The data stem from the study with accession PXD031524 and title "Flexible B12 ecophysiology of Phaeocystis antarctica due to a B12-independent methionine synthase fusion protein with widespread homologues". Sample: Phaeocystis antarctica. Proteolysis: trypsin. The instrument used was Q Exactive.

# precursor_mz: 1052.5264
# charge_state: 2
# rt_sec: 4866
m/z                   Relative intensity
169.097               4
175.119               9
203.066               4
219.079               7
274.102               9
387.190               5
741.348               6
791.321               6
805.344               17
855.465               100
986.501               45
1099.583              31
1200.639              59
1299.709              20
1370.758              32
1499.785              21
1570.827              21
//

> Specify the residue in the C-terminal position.
Arginine (R)

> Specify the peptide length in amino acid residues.
The peptide is 21 residues long.

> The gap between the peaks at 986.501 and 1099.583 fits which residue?
That is a gap of 113.082, so it matches leucine or isoleucine (L/I) (residue mass 113.084).

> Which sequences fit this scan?
SDALM(ox)AEAVTLMPGGVSSPVR - 99%

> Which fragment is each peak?
y1 (175.119), y9 (855.465), y10 (986.501), y11 (1099.583), y12 (1200.639), y13 (1299.709), y14 (1370.758), y15 (1499.785), y16 (1570.827), b2 (203.066), b3 (274.102), b4 (387.190), b8 (805.344), M(ox)A internal (219.079)